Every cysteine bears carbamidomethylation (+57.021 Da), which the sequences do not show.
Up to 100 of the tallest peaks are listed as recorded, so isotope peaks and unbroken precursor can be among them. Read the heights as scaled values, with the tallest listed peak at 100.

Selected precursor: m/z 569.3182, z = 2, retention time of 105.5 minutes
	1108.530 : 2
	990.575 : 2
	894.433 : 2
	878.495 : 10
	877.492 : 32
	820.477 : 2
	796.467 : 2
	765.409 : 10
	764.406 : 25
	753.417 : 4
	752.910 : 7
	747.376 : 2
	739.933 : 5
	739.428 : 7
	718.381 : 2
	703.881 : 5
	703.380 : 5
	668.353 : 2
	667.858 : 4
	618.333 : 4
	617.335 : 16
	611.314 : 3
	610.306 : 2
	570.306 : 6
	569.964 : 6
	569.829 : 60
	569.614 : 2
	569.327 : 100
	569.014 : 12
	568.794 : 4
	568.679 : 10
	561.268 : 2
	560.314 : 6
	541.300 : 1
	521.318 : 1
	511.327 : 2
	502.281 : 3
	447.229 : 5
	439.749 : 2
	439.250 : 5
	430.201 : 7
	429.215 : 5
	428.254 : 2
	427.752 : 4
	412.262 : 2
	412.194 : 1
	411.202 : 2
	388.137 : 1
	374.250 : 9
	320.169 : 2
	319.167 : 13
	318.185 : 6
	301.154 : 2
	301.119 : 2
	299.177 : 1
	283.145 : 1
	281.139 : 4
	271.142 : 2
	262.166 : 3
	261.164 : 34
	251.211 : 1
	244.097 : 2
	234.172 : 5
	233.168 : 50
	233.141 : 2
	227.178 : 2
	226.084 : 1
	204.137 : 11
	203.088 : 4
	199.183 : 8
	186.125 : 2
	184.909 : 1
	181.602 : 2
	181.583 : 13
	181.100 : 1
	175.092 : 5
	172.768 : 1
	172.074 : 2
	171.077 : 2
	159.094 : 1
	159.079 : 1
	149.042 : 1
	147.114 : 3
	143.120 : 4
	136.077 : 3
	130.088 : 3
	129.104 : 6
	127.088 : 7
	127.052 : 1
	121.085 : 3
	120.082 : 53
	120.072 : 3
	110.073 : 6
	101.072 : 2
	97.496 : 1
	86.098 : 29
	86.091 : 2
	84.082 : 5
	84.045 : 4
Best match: FLLFGIQDGK
Confidence: 0.99
Calculated mass: 1136.6230 Da
Mass error: -1.0 ppm
Backbone bonds with an ion: 9 of 9
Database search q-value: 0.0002
Protein's organism: Homo sapiens
Observed mass: 1136.622 Da
Order not shown by the fragments: none
Peak identities: 84.045 = imm. Q-NH3, 84.082 = imm. K-NH3, 86.098 = imm. L/I, 101.072 = imm. Q, 120.082 = imm. F, 121.085 = imm. F isotope, 129.104 = y1-H2O, 130.088 = y1-NH3, 147.114 = y1, 186.125 = y2-H2O, 199.183 = int(LL-CO), 204.137 = y2, 227.178 = int(LL), 233.168 = a2, 234.172 = a2 isotope, 244.097 = int(QD), 261.164 = b2, 262.166 = b2 isotope, 299.177 = int(GIQ), 301.119 = int(QDG), 301.154 = y3-H2O, 318.185 = int(LFG), 319.167 = y3, 320.169 = y3 isotope, 374.250 = b3, 429.215 = y4-H2O, 430.201 = y4-NH3, 439.250 = y8++, 439.749 = y8++ isotope, 447.229 = y4, 521.318 = b4, 560.314 = y5, 569.327 = parent++, 569.829 = parent++ isotope, 617.335 = y6, 618.333 = y6 isotope, 747.376 = y7-NH3, 764.406 = y7, 765.409 = y7 isotope, 877.492 = y8, 878.495 = y8 isotope, 990.575 = y9

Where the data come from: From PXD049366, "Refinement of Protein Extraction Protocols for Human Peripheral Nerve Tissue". The sample is from Homo sapiens. Experimental condition: material: sural nerve tissue, fresh frozen; extract: 8 M urea, Bioruptor sonication. Cleavage enzyme: trypsin. MS2 spectra: HCD, acquired on Orbitrap Eclipse.